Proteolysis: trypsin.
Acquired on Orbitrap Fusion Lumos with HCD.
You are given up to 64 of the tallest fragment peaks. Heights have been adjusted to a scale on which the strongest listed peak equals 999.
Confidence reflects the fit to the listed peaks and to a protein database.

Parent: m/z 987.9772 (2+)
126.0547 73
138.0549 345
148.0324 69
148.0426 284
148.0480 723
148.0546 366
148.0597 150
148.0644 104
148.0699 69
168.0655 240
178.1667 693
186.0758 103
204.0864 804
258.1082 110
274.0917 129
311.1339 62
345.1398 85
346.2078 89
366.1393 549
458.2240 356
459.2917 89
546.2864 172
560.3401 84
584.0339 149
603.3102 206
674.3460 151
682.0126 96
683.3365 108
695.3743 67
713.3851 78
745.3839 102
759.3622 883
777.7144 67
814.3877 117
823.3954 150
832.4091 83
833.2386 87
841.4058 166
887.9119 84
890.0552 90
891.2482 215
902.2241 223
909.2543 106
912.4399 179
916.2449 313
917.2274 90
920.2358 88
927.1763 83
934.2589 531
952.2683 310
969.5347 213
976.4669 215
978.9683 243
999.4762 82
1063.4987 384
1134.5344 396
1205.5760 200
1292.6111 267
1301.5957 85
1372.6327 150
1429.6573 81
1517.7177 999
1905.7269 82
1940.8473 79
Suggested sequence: LSEQPQSAASGSSAAGPSQSK - 99%
Modifications: none | Calculated monoisotopic mass: 1973.9290 Da | Mass error: +5.5 ppm | Cleavages seen: 13 of 20 | From protein: SWI/SNF-related matrix-associated actin-dependent regulator of chromatin subfamily A-like protein 1 (Smarcal1, Q8BJL0) | Position in protein: 28-48 | Organism: Mus musculus | Order not fixed by the main ion series: L1-S2, P5-Q6, G11-S12, P17-K21
Labelled peaks:
126.0547 73 ?
138.0549 345 ?
148.0324 69 ?
148.0426 284 ?
148.0480 723 ?
148.0546 366 ?
148.0597 150 ?
148.0644 104 ?
148.0699 69 ?
168.0655 240 ?
178.1667 693 ?
186.0758 103 ?
204.0864 804 ?
258.1082 110 int EQ
274.0917 129 ?
311.1339 62 ?
345.1398 85 int SEQ
346.2078 89 ?
366.1393 549 ?
458.2240 356 b4
459.2917 89 ?
546.2864 172 y5
560.3401 84 ?
584.0339 149 ?
603.3102 206 y6
674.3460 151 y7
682.0126 96 ?
683.3365 108 b6
695.3743 67 ?
713.3851 78 ?
745.3839 102 y8
759.3622 883 y17++
777.7144 67 ?
814.3877 117 y18-H2O++
823.3954 150 y18++
832.4091 83 y9
833.2386 87 ?
841.4058 166 b8
887.9119 84 y19++
890.0552 90 ?
891.2482 215 ?
902.2241 223 ?
909.2543 106 ?
912.4399 179 b9
916.2449 313 ?
917.2274 90 ?
920.2358 88 ?
927.1763 83 ?
934.2589 531 ?
952.2683 310 ?
969.5347 213 ?
976.4669 215 y11
978.9683 243 precursor-H2O++
999.4762 82 b10
1063.4987 384 y12
1134.5344 396 y13
1205.5760 200 y14
1292.6111 267 y15
1301.5957 85 b14
1372.6327 150 b15
1429.6573 81 b16
1517.7177 999 y17
1905.7269 82 ?
1940.8473 79 ?